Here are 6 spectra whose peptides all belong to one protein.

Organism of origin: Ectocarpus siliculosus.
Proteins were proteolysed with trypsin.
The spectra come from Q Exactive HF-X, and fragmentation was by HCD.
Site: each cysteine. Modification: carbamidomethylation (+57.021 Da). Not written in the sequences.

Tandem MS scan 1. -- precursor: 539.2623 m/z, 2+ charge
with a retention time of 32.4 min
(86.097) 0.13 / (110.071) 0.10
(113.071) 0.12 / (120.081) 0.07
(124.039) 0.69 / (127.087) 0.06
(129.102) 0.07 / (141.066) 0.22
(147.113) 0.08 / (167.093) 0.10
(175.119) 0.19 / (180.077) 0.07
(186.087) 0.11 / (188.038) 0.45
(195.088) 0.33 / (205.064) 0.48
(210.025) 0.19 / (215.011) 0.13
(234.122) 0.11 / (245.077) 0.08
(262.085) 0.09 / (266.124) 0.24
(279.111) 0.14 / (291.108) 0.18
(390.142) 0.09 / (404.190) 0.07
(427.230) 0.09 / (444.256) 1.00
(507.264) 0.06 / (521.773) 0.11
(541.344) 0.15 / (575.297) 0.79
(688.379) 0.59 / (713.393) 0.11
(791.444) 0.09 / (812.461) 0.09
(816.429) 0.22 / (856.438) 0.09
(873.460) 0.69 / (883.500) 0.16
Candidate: GM[Oxidation]GQIMPTAR, high, 99%
Peak assignments: {"imm(L/I)": 86.10, "b2-CH4SO": 141.07, "y1": 175.12, "int. GQ": 186.09, "b2": 205.06, "b3": 262.09, "b4": 390.14, "y4-NH3": 427.23, "y4": 444.26, "precursor-CH4SO^2+": 507.26, "y5": 575.30, "y6": 688.38, "y8-NH3": 856.44, "y8": 873.46}

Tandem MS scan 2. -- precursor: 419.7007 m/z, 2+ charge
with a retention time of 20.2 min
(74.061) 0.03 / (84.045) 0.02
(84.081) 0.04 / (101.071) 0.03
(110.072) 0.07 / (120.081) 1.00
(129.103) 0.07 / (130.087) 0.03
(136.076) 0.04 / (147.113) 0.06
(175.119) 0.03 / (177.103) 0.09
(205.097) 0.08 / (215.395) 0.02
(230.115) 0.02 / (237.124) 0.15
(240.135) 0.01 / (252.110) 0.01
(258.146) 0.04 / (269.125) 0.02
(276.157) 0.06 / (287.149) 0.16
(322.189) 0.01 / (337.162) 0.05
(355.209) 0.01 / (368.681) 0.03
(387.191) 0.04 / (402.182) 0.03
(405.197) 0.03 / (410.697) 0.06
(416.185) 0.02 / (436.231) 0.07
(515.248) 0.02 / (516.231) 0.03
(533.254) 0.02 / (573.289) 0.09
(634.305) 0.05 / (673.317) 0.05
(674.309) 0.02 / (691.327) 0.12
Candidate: FGTQEEK, high, 99%
Peak assignments: {"imm(T)": 74.06, "imm(E-H2O)": 84.05, "imm(K-NH3)": 84.08, "imm(Q)": 101.07, "imm(F)": 120.08, "y1-H2O": 129.10, "y1-NH3": 130.09, "y1": 147.11, "a2": 177.10, "b2": 205.10, "int. TQ": 230.12, "y2-H2O": 258.15, "y2": 276.16, "y6-H2O^2+": 337.16, "y3-H2O": 387.19, "y3": 405.20, "precursor-H2O^2+": 410.70, "y4-H2O": 515.25, "y4-NH3": 516.23, "y4": 533.25, "y5": 634.31, "y6-H2O": 673.32, "y6": 691.33}

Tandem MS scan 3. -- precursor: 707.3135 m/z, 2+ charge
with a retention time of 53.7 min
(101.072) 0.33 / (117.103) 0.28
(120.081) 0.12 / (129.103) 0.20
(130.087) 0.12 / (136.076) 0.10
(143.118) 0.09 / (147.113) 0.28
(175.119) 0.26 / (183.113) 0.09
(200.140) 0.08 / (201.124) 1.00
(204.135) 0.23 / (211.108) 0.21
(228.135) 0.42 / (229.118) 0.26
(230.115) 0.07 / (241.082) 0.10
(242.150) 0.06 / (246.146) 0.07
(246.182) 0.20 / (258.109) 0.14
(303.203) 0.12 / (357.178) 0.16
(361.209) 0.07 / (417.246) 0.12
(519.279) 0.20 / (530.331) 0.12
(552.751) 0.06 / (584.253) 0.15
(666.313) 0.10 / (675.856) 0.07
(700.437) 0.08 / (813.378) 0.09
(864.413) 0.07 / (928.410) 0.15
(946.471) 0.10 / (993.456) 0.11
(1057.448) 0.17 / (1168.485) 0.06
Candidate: DLQEDFM[Oxidation]GTDVK, high, 99%
Peak assignments: {"imm(Q)": 101.07, "imm(F)": 120.08, "y1-H2O": 129.10, "y1-NH3": 130.09, "y1": 147.11, "a2": 201.12, "b2-H2O": 211.11, "b2": 229.12, "int. QE-CO": 230.12, "int. LQ": 242.15, "y2": 246.18, "int. QE": 258.11, "b3": 357.18, "y3": 361.21, "y5": 519.28, "y10-H2O^2+": 584.25, "y6": 666.31, "y7": 813.38, "y8-CH4SO": 864.41, "y8": 928.41, "y9-CH4SO": 993.46, "y9": 1057.45, "y10-NH3": 1168.49}

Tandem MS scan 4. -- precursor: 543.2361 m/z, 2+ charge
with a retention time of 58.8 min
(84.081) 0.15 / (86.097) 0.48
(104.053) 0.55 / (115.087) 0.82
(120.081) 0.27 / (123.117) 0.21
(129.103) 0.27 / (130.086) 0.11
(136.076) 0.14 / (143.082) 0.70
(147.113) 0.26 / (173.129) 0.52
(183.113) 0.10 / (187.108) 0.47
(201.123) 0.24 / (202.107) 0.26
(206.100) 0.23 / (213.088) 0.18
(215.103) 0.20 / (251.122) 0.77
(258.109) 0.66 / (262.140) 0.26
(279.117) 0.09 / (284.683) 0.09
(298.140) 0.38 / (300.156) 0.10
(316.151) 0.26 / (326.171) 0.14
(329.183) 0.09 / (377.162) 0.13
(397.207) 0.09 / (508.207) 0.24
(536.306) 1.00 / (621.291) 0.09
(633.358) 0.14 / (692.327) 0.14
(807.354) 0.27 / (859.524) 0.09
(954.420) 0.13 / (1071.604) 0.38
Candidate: MFDAIMDDK, high, 99%
Peak assignments: {"imm(K-NH3)": 84.08, "imm(L/I)": 86.10, "imm(M)": 104.05, "imm(F)": 120.08, "y1-H2O": 129.10, "y1-NH3": 130.09, "y1": 147.11, "a2": 251.12, "y2": 262.14, "b2": 279.12, "int. DAI": 300.16, "y3": 377.16, "y4": 508.21, "y5": 621.29, "y6": 692.33, "y7": 807.35, "y8": 954.42}

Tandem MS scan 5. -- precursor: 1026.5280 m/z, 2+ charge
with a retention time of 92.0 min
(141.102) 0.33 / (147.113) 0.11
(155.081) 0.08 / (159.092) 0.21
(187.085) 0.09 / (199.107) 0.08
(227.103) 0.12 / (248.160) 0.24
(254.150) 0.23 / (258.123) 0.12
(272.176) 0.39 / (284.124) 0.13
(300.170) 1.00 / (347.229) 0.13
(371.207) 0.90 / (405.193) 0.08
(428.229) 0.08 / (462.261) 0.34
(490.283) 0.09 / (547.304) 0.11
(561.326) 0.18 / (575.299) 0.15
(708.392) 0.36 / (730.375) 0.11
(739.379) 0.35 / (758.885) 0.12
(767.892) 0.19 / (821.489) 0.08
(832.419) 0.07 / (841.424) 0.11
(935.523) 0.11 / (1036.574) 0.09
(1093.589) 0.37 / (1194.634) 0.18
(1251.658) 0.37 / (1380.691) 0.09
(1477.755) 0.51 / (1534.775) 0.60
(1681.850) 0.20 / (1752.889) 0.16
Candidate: IWAFGPEGTGTNIFVDVTK, high, 99%
Peak assignments: {"y1": 147.11, "int. GP": 155.08, "imm(W)": 159.09, "int. PE-CO": 199.11, "int. PE": 227.10, "y2": 248.16, "int. WA": 258.12, "a2": 272.18, "int. GPE": 284.12, "b2": 300.17, "y3": 347.23, "b3": 371.21, "int. WAF": 405.19, "y4": 462.26, "y10^2+": 547.30, "y5": 561.33, "b5": 575.30, "y6": 708.39, "y14-H2O^2+": 730.38, "y14^2+": 739.38, "y15-H2O^2+": 758.89, "y15^2+": 767.89, "y16-H2O^2+": 832.42, "y16^2+": 841.42, "y8": 935.52, "y9": 1036.57, "y10": 1093.59, "y11": 1194.63, "y12": 1251.66, "y13": 1380.69, "y14": 1477.76, "y15": 1534.78, "y16": 1681.85, "y17": 1752.89}

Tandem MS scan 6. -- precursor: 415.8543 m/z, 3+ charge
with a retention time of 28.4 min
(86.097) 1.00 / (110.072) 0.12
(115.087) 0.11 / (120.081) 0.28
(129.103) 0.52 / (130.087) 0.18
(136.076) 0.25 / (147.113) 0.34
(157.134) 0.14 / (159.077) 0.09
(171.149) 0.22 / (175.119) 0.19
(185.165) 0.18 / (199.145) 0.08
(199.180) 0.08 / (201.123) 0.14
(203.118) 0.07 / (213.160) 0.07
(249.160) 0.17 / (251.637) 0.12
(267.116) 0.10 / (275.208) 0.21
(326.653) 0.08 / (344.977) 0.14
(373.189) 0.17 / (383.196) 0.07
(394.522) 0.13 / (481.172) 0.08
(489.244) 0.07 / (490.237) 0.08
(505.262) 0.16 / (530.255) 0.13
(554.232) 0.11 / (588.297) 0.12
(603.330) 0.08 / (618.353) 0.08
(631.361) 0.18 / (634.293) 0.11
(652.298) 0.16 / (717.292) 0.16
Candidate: M[Oxidation]FDAIM[Oxidation]DDKK, high, 99%
Peak assignments: {"imm(L/I)": 86.10, "imm(F)": 120.08, "y1-H2O": 129.10, "y1-NH3": 130.09, "y1": 147.11, "a2": 267.12, "y2": 275.21, "y5^2+": 326.65, "y6^2+": 383.20, "precursor-CH4SO^3+": 394.52, "b4": 481.17, "y4": 505.26, "y5-CH4SO": 588.30, "y5-H2O": 634.29, "y5": 652.30}

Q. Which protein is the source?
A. EF2, translation elongation factor 2 (EF2, D7FZQ6).

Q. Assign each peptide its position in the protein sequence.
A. FGTQEEK (273-279), MFDAIMDDK (321-329), MFDAIMDDKK (321-330), DLQEDFMGTDVK (583-594), IWAFGPEGTGTNIFVDVTK (672-690), GMGQIMPTAR (740-749).

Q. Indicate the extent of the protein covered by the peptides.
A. 7% coverage, from 58 of 881 residues.